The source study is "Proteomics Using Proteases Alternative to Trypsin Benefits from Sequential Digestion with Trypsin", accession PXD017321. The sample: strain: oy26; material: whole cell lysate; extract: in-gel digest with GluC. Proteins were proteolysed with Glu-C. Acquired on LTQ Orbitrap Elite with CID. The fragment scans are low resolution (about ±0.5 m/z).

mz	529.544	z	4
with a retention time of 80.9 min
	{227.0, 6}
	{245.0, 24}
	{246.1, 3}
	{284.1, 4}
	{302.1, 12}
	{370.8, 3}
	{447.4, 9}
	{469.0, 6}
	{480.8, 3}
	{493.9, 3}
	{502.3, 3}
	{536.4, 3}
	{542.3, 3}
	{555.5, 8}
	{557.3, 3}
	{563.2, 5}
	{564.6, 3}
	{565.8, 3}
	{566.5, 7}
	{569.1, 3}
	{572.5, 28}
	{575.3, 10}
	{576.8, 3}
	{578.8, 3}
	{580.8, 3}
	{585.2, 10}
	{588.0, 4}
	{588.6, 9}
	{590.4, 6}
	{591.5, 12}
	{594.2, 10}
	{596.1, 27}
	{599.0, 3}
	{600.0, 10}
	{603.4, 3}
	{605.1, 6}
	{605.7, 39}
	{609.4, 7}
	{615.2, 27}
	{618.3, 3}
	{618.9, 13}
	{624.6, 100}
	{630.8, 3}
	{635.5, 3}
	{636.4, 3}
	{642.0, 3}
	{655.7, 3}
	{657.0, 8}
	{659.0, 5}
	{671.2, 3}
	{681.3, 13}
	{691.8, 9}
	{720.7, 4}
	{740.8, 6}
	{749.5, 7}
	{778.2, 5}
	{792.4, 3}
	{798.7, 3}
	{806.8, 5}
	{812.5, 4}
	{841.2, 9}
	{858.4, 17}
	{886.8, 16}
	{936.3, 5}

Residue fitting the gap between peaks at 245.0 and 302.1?
Difference 57.1, in line with glycine (G) (residue mass 57.0).

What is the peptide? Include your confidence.
LSKLLGKPVKFLDDC(+57.02)VGPE
P(correct): 99%
Other contenders: none

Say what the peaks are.
245.0	y(2)
302.1	y(3)
555.5	b(5)
858.4	b(15)^2+
572.5	b(15)^3+
624.6	b(17)^3+
657.0	b(18)^3+
284.1	y(3)-H2O
594.2	b(6)-H2O

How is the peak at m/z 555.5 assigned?
m/z 555.5 represents b(5), namely the first 5 residues (LSKLL), charge 1+.